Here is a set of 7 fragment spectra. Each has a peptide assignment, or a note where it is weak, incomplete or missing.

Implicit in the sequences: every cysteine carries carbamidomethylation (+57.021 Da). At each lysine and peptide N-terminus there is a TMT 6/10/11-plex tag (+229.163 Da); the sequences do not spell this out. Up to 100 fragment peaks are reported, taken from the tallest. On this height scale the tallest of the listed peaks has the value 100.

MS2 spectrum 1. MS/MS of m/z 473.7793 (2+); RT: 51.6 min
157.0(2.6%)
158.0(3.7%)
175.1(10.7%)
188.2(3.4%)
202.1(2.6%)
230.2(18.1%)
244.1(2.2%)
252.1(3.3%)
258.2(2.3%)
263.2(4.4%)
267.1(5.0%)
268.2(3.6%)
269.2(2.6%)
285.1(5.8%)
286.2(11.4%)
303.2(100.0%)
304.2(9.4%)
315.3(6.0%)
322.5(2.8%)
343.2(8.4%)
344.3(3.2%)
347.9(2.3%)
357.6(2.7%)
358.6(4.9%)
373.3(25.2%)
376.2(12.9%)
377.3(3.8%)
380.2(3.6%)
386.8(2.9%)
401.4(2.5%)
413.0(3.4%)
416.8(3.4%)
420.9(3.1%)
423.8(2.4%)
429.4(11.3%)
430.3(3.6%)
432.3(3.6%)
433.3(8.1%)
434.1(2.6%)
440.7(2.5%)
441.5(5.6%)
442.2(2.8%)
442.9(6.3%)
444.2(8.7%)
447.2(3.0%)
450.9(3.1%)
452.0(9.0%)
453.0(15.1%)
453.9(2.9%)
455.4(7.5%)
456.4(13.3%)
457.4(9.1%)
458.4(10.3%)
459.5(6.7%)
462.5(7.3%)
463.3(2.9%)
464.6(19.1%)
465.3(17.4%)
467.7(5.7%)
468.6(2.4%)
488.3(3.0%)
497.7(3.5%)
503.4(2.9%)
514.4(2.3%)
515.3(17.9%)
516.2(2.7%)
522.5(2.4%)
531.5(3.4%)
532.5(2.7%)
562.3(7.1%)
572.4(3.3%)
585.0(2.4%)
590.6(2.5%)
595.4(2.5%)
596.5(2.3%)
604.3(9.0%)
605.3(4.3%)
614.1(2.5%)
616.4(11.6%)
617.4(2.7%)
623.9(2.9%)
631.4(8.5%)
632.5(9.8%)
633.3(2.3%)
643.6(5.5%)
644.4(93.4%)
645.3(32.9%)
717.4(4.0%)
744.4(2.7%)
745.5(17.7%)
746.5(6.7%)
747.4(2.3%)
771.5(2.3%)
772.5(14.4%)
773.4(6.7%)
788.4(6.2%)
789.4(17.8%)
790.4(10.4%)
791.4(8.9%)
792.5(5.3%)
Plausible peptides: no peptide assigned

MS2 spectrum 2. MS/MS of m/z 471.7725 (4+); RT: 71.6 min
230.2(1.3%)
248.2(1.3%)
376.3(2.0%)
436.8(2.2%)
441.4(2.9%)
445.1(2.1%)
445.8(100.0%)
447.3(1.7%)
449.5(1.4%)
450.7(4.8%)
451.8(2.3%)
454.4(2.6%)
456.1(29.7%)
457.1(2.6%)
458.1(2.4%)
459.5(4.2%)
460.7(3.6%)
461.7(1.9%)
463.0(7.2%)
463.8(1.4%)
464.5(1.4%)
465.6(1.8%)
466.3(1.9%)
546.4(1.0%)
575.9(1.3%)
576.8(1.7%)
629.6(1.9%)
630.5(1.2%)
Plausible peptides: no confident match

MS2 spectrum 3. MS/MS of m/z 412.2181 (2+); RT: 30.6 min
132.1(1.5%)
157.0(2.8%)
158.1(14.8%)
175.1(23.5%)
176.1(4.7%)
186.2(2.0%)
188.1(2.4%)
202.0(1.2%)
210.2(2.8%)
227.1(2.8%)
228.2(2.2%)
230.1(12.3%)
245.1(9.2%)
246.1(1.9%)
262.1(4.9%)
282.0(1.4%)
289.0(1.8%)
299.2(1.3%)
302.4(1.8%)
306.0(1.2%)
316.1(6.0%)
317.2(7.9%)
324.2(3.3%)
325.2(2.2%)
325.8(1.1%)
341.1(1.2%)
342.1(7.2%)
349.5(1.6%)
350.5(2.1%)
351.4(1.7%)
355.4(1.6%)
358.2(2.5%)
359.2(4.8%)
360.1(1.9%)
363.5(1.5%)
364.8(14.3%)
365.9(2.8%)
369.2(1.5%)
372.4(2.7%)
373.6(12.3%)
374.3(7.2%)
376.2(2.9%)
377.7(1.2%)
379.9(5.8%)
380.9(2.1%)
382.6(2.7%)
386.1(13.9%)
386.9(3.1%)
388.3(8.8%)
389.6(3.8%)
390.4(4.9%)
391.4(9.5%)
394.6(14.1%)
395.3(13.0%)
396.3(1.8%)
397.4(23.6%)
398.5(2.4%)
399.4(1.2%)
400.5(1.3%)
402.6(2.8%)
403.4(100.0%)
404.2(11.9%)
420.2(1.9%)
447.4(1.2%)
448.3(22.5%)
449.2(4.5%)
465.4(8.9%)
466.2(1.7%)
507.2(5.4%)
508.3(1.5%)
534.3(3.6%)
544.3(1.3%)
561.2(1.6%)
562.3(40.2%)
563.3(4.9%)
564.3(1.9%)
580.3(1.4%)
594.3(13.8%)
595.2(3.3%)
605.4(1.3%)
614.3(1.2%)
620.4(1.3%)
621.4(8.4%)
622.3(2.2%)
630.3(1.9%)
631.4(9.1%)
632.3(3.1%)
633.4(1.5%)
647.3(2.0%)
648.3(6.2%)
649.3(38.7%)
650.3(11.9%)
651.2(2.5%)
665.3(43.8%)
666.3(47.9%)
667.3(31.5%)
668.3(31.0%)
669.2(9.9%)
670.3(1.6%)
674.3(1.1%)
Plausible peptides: unassigned

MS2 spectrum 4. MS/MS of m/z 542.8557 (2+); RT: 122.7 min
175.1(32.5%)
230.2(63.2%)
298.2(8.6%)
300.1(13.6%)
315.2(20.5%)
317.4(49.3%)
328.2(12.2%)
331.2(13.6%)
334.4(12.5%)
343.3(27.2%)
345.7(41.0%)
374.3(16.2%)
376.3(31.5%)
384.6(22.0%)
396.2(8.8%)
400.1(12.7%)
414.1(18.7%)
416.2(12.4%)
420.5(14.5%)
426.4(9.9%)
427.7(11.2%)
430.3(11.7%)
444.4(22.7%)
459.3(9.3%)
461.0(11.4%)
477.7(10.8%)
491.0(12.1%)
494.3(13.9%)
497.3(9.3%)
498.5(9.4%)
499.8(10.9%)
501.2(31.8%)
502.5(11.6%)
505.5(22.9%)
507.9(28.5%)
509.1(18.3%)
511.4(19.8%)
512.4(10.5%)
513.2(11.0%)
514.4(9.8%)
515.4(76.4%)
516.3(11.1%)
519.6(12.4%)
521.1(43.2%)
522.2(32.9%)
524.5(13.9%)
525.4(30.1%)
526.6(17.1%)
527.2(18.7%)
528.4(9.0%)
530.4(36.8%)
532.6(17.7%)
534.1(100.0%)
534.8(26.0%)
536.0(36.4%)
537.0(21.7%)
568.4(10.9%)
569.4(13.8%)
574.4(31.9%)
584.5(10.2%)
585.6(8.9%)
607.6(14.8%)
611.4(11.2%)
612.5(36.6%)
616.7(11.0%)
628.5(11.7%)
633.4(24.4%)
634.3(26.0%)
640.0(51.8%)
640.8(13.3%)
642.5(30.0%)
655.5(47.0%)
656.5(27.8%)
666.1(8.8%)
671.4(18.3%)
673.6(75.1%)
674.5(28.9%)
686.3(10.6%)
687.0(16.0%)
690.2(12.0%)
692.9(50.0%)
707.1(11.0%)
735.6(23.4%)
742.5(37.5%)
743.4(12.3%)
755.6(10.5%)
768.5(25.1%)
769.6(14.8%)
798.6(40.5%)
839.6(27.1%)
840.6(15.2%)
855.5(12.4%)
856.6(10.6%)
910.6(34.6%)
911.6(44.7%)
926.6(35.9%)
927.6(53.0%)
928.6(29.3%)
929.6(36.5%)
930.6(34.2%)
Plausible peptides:
1) LAQILAAR, weak, 60%
Ions assigned:
175.1,y1
317.4,y3
430.3,y4
742.5,y7
343.3,b1
655.5,b4
768.5,b5
839.6,b6
910.6,b7
524.5,b3-H2O
525.4,b3-NH3
315.2,a1
534.1,prec-H2O²⁺
743.4,y7+i
769.6,b5+i
840.6,b6+i

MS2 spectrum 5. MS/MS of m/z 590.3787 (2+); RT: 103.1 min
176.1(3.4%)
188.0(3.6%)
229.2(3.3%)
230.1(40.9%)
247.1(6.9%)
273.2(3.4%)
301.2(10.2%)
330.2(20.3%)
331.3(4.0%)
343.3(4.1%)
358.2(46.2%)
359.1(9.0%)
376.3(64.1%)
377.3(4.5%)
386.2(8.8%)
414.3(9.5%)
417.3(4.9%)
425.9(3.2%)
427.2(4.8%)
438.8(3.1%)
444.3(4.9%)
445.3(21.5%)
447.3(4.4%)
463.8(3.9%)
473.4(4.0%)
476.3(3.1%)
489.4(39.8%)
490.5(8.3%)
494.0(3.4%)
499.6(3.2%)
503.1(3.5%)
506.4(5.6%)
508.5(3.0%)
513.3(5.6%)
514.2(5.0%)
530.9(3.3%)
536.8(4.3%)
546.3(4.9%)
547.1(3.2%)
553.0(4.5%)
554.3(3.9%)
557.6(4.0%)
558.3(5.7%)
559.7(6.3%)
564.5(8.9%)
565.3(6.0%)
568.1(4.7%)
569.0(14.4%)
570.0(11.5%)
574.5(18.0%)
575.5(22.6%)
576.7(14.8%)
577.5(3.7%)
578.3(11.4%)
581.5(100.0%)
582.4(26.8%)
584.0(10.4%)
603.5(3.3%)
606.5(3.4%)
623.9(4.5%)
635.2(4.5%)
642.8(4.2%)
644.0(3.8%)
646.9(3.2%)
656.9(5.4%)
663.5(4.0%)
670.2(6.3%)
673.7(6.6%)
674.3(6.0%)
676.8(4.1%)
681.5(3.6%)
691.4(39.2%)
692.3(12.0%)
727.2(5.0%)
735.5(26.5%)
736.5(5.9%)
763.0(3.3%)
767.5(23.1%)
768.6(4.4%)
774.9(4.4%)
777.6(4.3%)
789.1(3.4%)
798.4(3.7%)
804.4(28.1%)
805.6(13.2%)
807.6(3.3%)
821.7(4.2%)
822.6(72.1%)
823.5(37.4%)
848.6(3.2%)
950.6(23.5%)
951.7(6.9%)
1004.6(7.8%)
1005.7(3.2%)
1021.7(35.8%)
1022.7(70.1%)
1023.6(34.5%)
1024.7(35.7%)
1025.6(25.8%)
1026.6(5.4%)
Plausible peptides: unassigned

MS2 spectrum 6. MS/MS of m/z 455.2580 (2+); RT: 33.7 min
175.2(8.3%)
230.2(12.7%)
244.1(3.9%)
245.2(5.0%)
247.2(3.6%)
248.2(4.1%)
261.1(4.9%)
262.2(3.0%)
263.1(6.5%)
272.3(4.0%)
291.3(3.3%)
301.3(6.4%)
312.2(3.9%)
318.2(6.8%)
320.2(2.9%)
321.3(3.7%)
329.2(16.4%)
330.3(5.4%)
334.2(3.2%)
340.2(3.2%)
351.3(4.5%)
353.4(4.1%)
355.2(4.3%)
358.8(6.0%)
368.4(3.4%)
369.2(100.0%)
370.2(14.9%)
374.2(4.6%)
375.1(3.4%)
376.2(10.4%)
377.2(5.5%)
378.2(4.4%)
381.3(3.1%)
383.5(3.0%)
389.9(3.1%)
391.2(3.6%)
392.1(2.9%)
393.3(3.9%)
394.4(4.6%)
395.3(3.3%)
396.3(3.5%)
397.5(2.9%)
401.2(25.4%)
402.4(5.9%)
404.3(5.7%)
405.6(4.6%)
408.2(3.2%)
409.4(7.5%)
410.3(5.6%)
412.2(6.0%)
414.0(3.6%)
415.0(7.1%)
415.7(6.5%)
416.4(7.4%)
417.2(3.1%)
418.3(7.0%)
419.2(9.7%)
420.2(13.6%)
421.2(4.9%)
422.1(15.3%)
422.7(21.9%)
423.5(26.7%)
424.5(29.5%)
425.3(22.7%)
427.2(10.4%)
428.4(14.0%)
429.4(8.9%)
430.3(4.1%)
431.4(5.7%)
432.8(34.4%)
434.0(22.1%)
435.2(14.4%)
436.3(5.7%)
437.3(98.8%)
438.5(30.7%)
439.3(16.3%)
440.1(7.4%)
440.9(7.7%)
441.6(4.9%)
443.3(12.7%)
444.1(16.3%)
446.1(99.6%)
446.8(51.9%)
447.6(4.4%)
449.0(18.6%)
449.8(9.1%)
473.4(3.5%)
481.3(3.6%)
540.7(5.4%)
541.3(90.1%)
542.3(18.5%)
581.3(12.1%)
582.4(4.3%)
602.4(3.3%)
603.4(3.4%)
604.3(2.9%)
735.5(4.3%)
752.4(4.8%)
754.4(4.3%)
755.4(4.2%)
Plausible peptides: none found

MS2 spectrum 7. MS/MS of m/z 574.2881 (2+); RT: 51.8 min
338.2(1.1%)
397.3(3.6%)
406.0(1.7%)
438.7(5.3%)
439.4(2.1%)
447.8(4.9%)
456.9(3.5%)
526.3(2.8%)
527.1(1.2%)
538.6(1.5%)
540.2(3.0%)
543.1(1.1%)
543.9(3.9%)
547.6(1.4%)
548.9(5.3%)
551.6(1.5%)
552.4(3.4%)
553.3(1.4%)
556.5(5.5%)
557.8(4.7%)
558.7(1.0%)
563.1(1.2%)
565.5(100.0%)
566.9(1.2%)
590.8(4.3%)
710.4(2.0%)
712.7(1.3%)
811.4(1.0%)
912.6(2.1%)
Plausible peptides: unknown

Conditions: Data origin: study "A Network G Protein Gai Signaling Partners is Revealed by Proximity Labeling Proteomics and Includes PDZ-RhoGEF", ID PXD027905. Taxon: Homo sapiens. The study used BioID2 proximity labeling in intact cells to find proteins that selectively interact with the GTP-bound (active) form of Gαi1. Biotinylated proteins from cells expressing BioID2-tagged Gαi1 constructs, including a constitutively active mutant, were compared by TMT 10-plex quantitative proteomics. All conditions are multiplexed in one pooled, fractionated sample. Cleavage enzyme: trypsin. Instrument used: Orbitrap Fusion. Fragmentation used: CID. Fragments were measured at unit resolution, so match them within 0.5 m/z.